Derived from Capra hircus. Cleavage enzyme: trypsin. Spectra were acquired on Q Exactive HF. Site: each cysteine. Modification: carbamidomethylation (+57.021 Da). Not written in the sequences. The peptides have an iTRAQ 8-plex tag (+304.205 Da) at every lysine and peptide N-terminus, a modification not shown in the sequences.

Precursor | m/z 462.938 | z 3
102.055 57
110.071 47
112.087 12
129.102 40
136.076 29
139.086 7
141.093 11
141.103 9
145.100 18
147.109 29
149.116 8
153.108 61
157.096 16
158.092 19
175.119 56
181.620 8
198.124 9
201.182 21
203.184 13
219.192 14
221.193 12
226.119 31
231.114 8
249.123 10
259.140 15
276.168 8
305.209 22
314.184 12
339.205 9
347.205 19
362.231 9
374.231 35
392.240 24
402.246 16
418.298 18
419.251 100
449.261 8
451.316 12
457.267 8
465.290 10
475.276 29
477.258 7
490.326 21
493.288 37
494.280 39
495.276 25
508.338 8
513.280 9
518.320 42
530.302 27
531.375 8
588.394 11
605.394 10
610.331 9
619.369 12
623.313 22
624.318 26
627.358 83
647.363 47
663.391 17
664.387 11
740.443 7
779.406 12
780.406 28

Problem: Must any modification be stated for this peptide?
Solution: No.

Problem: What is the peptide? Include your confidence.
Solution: NVEIPQLNR
Match confidence: 0.99

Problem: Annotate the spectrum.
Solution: imm. E = 102.055 | imm. R-NH3 = 112.087 | y1-NH3 = 158.092 | y1 = 175.119 | y5^2 = 314.184 | int. IPQ = 339.205 | y3 = 402.246 | b1 = 419.251 | precursor-NH3^3 = 457.267 | a2 = 490.326 | y4-NH3 = 513.280 | b2 = 518.320 | y4 = 530.302 | y5-NH3 = 610.331 | a3 = 619.369 | y5 = 627.358 | b3 = 647.363 | y6 = 740.443

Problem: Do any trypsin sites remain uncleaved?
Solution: There are none.

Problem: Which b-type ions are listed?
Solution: b1, b2 and b3.